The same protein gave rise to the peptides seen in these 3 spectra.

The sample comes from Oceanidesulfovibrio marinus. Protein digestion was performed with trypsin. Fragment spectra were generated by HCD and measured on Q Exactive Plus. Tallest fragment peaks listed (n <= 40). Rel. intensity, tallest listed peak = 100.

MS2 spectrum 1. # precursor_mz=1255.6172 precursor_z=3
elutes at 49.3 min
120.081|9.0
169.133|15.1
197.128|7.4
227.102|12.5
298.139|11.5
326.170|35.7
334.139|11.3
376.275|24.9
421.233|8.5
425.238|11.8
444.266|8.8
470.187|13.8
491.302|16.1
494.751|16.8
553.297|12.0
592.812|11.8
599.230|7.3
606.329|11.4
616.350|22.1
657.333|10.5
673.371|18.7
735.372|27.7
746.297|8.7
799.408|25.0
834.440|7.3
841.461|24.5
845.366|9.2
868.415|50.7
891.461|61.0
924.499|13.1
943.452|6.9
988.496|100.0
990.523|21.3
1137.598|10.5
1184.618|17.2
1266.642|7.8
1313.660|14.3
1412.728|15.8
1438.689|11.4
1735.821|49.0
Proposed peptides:
  (+229.16)-VDTAGPAM(+15.99)PVEVQGFEGVPEAGDEFVGVEDDK(+229.16) 99%
Interpreted peaks: y1 376.275, y2 491.302, y3 606.329, y4 735.372, y5 834.440, y6 891.461, y7 990.523, y8 1137.598, y9 1266.642, y11 1438.689, y14 1735.821, y14(2+) 868.415, b2 444.266, b4 616.350, b5 673.371, b7 841.461, b8 988.496, b10 1184.618, b11 1313.660, b12 1412.728, b8-CH4SO 924.499, int. PV-CO 169.133, int. PV 197.128, int. PE 227.102, int. PEA 298.139, int. PVE 326.170, int. GFE 334.139, int. PVEV 425.238, int. PEAGD 470.187, int. PVEVQ 553.297, int. PEAGDE 599.230, imm F 120.081

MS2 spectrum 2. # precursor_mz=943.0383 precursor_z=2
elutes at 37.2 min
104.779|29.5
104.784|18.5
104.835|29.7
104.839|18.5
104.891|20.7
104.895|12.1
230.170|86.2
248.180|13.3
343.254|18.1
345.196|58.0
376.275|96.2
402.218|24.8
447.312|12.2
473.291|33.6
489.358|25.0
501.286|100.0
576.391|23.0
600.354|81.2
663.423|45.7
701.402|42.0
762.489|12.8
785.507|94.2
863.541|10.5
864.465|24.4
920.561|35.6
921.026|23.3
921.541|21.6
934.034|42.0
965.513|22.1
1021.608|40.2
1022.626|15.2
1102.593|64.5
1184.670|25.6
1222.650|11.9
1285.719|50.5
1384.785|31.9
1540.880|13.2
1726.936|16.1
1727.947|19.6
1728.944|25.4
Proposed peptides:
  (+229.16)-DGVVTYTGTVSSLK(+229.16) 99%
Interpreted peaks: y1 376.275, y2 489.358, y3 576.391, y4 663.423, y5 762.489, y6 863.541, y7 920.561, y8 1021.608, y9 1184.670, y10 1285.719, y11 1384.785, y13 1540.880, b1 345.196, b2 402.218, b3 501.286, b4 600.354, b5 701.402, b6 864.465, b7 965.513, b10 1222.650, a3 473.291, parent-H2O(2+) 934.034, cleaved tag 230.170

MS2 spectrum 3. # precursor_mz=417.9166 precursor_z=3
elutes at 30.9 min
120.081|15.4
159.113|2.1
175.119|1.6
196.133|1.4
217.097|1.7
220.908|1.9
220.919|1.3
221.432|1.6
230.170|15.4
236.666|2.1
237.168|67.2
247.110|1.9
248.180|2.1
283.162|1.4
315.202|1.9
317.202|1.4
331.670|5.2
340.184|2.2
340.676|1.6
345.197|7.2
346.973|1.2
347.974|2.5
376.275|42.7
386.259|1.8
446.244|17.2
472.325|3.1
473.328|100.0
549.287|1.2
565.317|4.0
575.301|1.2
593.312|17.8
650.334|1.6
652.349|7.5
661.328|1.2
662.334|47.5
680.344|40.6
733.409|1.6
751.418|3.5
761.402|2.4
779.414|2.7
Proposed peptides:
  (+229.16)-DTFSVPK(+229.16) 99%
Interpreted peaks: y1 376.275, y2 473.328, y2(2+) 237.168, b1 345.197, b2 446.244, b3 593.312, b4 680.344, b5 779.414, b3-H2O 575.301, b4-H2O 662.334, b5-H2O 761.402, a1 317.202, a3 565.317, a4 652.349, a5 751.418, imm F 120.081, cleaved tag 230.170

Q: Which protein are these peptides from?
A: Translation initiation factor IF-2 (infB, A0A6P1ZGM7).

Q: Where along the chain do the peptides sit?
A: VDTAGPAMPVEVQGFEGVPEAGDEFVGVEDDK (703-734), DTFSVPK (888-894), DGVVTYTGTVSSLK (919-932).

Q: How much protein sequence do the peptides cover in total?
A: Of the 976 residues in the protein, the peptides cover 53, or 5%.